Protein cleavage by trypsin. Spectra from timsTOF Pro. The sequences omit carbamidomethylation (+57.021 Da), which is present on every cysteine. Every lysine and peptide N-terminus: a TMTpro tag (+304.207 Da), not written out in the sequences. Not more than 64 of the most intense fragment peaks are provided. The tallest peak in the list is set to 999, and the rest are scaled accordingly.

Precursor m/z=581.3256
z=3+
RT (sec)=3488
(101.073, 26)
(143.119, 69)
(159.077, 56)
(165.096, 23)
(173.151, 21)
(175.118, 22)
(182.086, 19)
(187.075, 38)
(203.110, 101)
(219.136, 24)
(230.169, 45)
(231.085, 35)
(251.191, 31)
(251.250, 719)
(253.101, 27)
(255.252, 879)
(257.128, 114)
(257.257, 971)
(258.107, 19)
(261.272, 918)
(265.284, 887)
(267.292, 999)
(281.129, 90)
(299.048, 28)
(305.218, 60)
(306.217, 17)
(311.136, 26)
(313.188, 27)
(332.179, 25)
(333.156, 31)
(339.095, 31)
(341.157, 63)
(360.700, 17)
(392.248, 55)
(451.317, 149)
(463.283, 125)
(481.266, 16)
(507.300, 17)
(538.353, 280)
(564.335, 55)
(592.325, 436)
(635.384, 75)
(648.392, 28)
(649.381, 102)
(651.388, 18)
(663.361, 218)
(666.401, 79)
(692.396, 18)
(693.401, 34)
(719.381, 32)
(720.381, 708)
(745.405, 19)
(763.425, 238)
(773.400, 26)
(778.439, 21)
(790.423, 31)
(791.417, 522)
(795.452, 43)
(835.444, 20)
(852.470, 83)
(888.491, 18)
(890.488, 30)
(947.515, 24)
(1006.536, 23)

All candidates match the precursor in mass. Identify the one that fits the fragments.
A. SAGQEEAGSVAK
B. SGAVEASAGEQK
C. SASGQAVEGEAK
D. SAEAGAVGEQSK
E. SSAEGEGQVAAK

D, that is, SAEAGAVGEQSK.

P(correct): 0.99
Matched peaks: 720.381 is b5, 791.417 is b6, 592.325 is b3, 538.353 is y2, 763.425 is a6, 663.361 is b4, 451.317 is y1, 463.283 is b2, 649.381 is y3-NH3, 852.470 is y5, 666.401 is y3, 392.248 is b1, 564.335 is a3, 795.452 is y4, 890.488 is b7, 648.392 is y3-H2O, 773.400 is b6-H2O, 947.515 is b8, 778.439 is y4-NH3, 835.444 is y5-NH3, 258.107 is int EAG